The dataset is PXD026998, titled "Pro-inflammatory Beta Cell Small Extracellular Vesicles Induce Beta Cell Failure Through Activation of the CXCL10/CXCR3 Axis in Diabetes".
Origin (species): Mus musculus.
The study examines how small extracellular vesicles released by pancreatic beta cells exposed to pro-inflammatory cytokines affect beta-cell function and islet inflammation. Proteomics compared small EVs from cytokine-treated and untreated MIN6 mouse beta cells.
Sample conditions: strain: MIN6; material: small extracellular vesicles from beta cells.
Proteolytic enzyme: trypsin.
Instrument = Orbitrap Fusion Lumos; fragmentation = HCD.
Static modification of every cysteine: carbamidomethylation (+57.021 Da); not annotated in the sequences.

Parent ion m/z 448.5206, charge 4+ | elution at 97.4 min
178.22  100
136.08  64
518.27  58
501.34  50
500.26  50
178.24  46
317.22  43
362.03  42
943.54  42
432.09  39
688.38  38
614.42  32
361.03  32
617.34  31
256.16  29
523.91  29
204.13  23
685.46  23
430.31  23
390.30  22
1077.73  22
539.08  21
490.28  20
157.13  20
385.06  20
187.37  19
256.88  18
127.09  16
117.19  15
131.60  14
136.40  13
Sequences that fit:
#1 RPYTVAIAAYALALLGK - very high, 99%
Modified residues: none
Theoretical neutral mass: 1790.0454 Da
Share of listed intensity explained: 52%
Cleavages seen: 10 of 16
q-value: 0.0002
Neutral mass: 1790.053 Da
Residues whose order the peaks leave open: R1-T4, I7-A9, G16-K17
Labelled peaks: 136.08 is imm Y | 204.13 is y2 | 256.16 is internal AIA | 317.22 is y3 | 430.31 is y4 | 490.28 is a4 | 500.26 is b4-H2O | 501.34 is y5 | 518.27 is b4 | 614.42 is y6 | 617.34 is b5 | 685.46 is y7 | 688.38 is b6 | 943.54 is b9